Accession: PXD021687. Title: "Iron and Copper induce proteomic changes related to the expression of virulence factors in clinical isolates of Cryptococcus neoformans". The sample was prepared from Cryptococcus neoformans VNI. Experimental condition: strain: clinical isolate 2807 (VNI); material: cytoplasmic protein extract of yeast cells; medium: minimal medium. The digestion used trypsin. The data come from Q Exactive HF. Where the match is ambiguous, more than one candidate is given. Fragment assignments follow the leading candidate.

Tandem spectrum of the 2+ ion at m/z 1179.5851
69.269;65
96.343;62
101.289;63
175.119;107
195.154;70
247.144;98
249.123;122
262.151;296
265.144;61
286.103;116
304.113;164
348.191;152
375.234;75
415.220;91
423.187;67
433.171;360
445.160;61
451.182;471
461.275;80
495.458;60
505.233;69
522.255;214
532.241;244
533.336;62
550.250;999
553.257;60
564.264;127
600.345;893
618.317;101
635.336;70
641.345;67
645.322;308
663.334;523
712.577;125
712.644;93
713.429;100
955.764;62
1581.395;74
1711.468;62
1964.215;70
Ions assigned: {"y1": 175.119, "int. FV": 247.144, "int. TF": 249.123, "y2": 262.151, "b3-H2O": 286.103, "b3": 304.113, "int. TFV": 348.191, "y3": 375.234, "a4": 423.187, "b4-H2O": 433.171, "b4": 451.182, "int. TFVL": 461.275, "a5": 522.255, "b5-H2O": 532.241, "b5": 550.250, "y5": 600.345, "y11²⁺": 618.317, "a6": 635.336, "b6-H2O": 645.322, "b6": 663.334, "y6": 713.429}
Match: SDTFVLPDTFGYSSQLPQISR
Assignment confidence: 99%
Chemical formula: C106H160N26O35
Calculated monoisotopic mass: 2357.1539 Da
Error: +0.7 ppm
Explained intensity: 80%
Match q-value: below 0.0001
Protein's organism: Cryptococcus neoformans
Observed mass: 2357.156 Da